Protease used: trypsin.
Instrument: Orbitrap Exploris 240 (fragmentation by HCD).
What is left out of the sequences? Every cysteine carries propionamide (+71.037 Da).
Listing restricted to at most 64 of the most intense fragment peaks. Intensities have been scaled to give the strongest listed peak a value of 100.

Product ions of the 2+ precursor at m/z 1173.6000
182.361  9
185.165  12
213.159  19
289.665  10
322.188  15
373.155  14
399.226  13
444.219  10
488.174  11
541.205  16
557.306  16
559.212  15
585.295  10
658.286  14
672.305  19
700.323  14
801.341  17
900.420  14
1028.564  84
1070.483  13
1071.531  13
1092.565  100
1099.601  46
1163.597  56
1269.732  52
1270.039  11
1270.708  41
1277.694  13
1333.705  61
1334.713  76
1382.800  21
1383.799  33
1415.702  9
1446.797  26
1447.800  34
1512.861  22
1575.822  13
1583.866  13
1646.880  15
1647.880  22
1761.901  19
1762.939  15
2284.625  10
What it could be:
1. IVEGWDAELGLAPWQVM(ox)IFR (98%)
Elemental formula: C110H164N26O29S
Bonds covered: 10 of 19
Measured neutral mass: 2345.185 Da
Residues the ladder does not order: I1-V2, E3-G4, G10-L11, P13-I18, F19-R20
Fragment matches:
182.361  9 [none]
185.165  12 [a2]
213.159  19 [b2]
289.665  10 [none]
322.188  15 [y2]
373.155  14 [none]
399.226  13 [b4]
444.219  10 [none]
488.174  11 [int(EGWD)]
541.205  16 [none]
557.306  16 [a5]
559.212  15 [none]
585.295  10 [b5]
658.286  14 [none]
672.305  19 [none]
700.323  14 [b6]
801.341  17 [none]
900.420  14 [b8]
1028.564  84 [y8-CH4SO]
1070.483  13 [none]
1071.531  13 [none]
1092.565  100 [y8]
1099.601  46 [y9-CH4SO]
1163.597  56 [y9]
1269.732  52 [none]
1270.039  11 [none]
1270.708  41 [none]
1277.694  13 [none]
1333.705  61 [y11]
1334.713  76 [y11 iso1]
1382.800  21 [y12-CH4SO]
1383.799  33 [y12-CH4SO iso1]
1415.702  9 [none]
1446.797  26 [y12]
1447.800  34 [y12 iso1]
1512.861  22 [none]
1575.822  13 [y13]
1583.866  13 [none]
1646.880  15 [y14]
1647.880  22 [y14 iso1]
1761.901  19 [y15]
1762.939  15 [none]
2284.625  10 [none]